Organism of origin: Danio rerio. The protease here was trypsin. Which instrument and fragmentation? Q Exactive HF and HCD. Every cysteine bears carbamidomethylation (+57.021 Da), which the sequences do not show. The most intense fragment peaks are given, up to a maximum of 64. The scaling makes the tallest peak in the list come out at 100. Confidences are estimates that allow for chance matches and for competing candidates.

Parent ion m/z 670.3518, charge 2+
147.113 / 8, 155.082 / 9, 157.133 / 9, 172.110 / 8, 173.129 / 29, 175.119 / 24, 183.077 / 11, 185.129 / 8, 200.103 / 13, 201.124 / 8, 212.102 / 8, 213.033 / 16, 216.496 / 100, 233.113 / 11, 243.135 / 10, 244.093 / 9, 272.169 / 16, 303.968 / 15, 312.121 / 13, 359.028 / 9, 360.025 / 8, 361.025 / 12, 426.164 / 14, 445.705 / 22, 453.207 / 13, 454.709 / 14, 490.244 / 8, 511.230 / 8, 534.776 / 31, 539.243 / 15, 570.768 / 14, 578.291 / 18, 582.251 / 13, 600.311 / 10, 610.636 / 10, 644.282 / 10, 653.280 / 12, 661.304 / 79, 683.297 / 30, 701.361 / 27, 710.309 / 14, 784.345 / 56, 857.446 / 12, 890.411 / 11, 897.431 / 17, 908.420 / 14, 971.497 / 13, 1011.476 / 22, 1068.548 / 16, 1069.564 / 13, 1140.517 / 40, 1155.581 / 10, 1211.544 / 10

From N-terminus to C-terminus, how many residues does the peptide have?
A total of 14 residues.

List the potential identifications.
AISPNGVTSGPSPR
Estimated probability: 0.99

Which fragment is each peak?
157.133,a2
175.119,y1
185.129,b2
272.169,y2
534.776,y11++
578.291,y12++
600.311,y6
701.361,y7
857.446,y9
971.497,y10
1068.548,b12
1155.581,y12
Another precursor seems to contribute: QAENLTTEYDR (2+, m/z 670.31): b2 200.103, y3 453.207, y4 582.251, y5 683.297, y6 784.345, y7 897.431, y8 1011.476, y9 1140.517